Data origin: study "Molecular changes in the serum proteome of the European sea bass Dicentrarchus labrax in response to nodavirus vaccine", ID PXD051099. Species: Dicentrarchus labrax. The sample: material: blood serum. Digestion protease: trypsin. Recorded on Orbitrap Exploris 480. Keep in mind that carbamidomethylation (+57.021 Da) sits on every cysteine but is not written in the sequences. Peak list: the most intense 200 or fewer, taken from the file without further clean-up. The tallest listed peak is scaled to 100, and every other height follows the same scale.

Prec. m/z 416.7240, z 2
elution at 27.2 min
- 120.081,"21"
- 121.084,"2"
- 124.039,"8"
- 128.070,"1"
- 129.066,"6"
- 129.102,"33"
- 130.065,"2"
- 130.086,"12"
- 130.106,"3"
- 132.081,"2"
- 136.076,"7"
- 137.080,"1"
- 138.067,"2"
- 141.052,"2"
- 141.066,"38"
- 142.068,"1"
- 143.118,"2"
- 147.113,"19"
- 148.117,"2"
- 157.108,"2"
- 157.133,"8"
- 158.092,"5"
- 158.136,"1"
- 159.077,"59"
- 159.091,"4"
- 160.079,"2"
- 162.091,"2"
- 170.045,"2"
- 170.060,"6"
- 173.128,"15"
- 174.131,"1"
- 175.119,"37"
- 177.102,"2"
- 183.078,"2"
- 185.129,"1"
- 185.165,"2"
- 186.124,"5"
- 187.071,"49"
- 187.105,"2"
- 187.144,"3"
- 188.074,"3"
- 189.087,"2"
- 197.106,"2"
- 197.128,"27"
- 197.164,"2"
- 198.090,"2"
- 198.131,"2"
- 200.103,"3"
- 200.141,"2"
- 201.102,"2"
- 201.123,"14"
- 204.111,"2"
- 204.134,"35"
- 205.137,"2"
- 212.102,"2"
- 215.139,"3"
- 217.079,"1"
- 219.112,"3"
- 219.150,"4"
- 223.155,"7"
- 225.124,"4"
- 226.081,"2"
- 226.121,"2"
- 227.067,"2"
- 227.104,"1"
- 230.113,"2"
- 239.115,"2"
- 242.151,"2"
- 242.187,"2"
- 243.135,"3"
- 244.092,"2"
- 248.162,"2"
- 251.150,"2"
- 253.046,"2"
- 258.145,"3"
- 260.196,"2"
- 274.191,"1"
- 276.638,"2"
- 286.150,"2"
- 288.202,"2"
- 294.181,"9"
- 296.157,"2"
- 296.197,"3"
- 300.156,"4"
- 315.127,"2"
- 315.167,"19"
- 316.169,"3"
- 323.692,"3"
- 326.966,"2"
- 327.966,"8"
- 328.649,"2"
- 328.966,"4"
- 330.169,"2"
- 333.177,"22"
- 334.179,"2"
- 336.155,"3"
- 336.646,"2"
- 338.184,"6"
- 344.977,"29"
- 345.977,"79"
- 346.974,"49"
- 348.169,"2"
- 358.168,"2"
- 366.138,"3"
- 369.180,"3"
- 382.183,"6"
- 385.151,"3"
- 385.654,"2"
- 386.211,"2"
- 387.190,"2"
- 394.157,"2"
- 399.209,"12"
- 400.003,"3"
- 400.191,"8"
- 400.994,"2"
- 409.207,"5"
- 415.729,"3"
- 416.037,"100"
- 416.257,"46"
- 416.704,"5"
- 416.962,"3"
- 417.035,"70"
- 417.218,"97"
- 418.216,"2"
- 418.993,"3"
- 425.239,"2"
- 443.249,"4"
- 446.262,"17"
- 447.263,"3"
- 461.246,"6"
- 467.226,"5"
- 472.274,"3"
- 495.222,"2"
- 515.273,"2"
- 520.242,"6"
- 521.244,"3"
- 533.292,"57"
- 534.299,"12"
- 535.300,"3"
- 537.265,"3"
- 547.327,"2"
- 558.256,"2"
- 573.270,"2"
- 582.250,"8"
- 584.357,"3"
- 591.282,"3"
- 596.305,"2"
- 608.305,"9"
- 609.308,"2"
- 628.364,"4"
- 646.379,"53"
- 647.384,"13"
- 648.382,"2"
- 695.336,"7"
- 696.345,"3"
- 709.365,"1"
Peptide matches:
  GELSIEGK 0.99
Formula: C35H61N9O14; Monoisotopic mass: 831.4338 Da; Precursor mass error: -0.4 ppm; Bond coverage: 6 of 7; Source protein: Apolipoprotein Ba (apoba, A0A8C4DSJ0); Position in protein: 1674-1681; Taxon: Dicentrarchus labrax
Explained peaks:
y1 147.113
y2 204.134
y3 333.177
y4 446.262
y5 533.292
y6 646.379
y6 2+ 323.692
b2 187.071
b3 300.156
b4 387.190
y1-H2O 129.102
y1-NH3 130.086
y2-H2O 186.124
y2-NH3 187.105
y3-H2O 315.167
y5-H2O 2+ 258.145
y6-H2O 628.364
b4-H2O 369.180
a2 159.077
int(ELSI) 443.249
y1-H2O 13C 130.106
y1 13C 148.117
a2 13C 160.079
b2 13C 188.074
y2 13C 205.137
y3-H2O 13C 316.169
y3 13C 334.179
y4 13C 447.263
y5 13C 534.299
y5 13C2 535.300
y6 13C 647.384
y6 13C2 648.382